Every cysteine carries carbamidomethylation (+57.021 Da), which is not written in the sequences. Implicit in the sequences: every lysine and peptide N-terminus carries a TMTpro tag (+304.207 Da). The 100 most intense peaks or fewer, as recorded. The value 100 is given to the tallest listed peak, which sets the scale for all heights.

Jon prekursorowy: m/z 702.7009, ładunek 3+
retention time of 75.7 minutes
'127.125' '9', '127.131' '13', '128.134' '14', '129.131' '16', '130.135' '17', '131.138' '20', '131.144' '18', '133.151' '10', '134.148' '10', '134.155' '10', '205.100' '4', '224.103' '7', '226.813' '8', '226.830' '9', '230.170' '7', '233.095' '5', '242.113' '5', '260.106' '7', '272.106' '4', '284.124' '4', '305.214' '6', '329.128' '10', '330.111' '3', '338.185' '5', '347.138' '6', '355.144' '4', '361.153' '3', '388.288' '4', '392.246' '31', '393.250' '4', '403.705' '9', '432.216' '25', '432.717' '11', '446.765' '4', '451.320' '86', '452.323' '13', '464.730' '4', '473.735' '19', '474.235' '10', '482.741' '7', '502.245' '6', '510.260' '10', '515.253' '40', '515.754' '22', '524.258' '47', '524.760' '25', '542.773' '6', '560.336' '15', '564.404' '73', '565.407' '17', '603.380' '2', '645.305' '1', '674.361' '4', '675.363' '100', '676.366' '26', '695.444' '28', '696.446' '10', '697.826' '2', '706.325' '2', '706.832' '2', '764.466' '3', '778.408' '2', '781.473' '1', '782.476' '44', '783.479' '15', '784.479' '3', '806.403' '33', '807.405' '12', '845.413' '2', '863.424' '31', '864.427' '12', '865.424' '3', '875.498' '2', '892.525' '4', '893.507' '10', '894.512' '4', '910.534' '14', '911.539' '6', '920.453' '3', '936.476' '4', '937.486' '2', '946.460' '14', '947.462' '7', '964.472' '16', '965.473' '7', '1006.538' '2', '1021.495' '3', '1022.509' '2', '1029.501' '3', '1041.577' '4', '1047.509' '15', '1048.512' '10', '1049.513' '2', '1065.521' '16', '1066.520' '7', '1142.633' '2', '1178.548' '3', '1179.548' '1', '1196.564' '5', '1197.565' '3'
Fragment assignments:
| m/z | ion |
|---|---|
| 451.320 | y1 +K |
| 564.404 | y2 +L |
| 695.444 | y3 +M |
| 782.476 | y4 +S |
| 910.534 | y5 +Q |
| 1041.577 | y6 +M |
| 392.246 | b1 +S |
| 560.336 | b3 +PA |
| 675.363 | b4 +D |
| 806.403 | b5 +M |
| 863.424 | b6 +G |
| 964.472 | b7 +T |
| 1065.521 | b8 +T |
| 1196.564 | b9 +M |
| 764.466 | y4-H2O |
| 892.525 | y5-H2O |
| 893.507 | y5-NH3 |
| 446.765 | y5-H2O^2 |
| 845.413 | b6-H2O |
| 946.460 | b7-H2O |
| 1047.509 | b8-H2O |
| 1178.548 | b9-H2O |
| 778.408 | a5 |
| 936.476 | a7 |
| 205.100 | int TM-CO |
| 233.095 | int TM |
| 260.106 | int MQ |
| 284.124 | int PAD |
| 329.128 | int MQS-H2O |
| 347.138 | int MQS |
| 361.153 | int TMQ |
| 305.214 | intact tag |
| 127.125 | reporter ion |
| 127.131 | reporter ion |
| 128.134 | reporter ion |
| 129.131 | reporter ion |
| 130.135 | reporter ion |
| 131.138 | reporter ion |
| 131.144 | reporter ion |
| 133.151 | reporter ion |
| 134.148 | reporter ion |
| 134.155 | reporter ion |
| 393.250 | b1 13C |
| 452.323 | y1 13C |
| 565.407 | y2 13C |
| 676.366 | b4 13C |
| 696.446 | y3 13C |
| 783.479 | y4 13C |
| 784.479 | y4 13C2 |
| 807.405 | b5 13C |
| 864.427 | b6 13C |
| 865.424 | b6 13C2 |
| 894.512 | y5-NH3 13C |
| 911.539 | y5 13C |
| 937.486 | a7 13C |
| 947.462 | b7-H2O 13C |
| 965.473 | b7 13C |
| 1048.512 | b8-H2O 13C |
| 1049.513 | b8-H2O 13C2 |
| 1066.520 | b8 13C |
| 1179.548 | b9-H2O 13C |
| 1197.565 | b9 13C |
Peptide candidates:
  SPADMGTTMQSMLK (99%)
PTMs: only the fixed ones
Elemental formula: C76[13C]14H154N18[15N]4O28S3
Monoisotopic mass: 2105.0816 Da
Mass error: -0.4 ppm
Matched intensity: 73%
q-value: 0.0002
Source protein: Succinate--CoA ligase [ADP-forming] subunit alpha (sucD, Q6MGW0)
Location: 276-289
Precursor neutral mass: 2105.081 Da

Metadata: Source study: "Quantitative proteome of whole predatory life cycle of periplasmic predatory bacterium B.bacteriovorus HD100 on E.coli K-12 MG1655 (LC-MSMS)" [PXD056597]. The sample was prepared from Bdellovibrio bacteriovorus HD100. Sample conditions: strain: HD100 and K-12 MG1655; material: cell pellet; genotype: wild type; medium: Ca/HEPES buffer. The peptides come from proteins digested with trypsin. The mass spectrometer used for acquisition was Orbitrap Fusion Lumos.